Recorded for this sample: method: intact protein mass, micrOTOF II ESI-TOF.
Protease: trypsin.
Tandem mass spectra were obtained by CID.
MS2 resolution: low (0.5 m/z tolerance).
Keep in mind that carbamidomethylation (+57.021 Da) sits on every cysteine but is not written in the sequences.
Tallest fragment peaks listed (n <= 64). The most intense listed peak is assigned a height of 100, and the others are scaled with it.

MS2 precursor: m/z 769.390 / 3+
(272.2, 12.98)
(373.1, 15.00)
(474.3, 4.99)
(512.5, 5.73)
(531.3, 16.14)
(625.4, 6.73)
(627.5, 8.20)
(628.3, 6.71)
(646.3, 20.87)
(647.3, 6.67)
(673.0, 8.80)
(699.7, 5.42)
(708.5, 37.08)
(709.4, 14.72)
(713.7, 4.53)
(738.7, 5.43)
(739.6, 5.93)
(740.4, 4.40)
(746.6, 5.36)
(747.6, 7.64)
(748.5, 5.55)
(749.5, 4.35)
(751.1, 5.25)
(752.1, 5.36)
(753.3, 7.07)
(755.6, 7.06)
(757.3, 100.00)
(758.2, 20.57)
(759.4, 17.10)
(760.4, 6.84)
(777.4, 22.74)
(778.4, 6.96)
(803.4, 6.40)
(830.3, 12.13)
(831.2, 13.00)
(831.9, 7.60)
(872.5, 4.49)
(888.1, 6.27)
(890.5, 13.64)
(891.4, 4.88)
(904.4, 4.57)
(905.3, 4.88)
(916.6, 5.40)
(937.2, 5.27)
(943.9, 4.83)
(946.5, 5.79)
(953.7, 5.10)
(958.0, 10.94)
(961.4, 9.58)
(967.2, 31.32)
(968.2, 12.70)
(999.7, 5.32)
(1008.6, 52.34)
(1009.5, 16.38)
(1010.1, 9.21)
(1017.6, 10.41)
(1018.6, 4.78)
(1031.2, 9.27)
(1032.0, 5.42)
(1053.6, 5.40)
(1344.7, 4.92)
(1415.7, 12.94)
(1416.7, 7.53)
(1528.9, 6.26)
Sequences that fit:
* IIGIDLGTTNSCVAIMDGTTPR with an M+1 precursor (good, 90%)
Explained intensity: 50%; Bonds covered: 10 of 21; Order taken from the database: I1-D5, G7-V13, P21-R22
Peak annotations: b20-H2O++ 1008.6, b14++ 708.5, b19++ 967.2, y7 777.4, y6 646.3, y5 531.3, y3 373.1, y8 890.5, y2 272.2, b14 1415.7, b16++ 830.3, b19-H2O++ 958.0, b20++ 1017.6, y9 961.4, y20-H2O++ 1031.2, b13++ 673.0, b14 iso1 1416.7, y7 iso1 778.4, b6 625.4, y6 iso1 647.3, y15-H2O++ 803.4, b17++ 888.1, b15 1528.9, b5 512.5, b18++ 916.6, y4 474.3, b13 1344.7, y8 iso1 891.4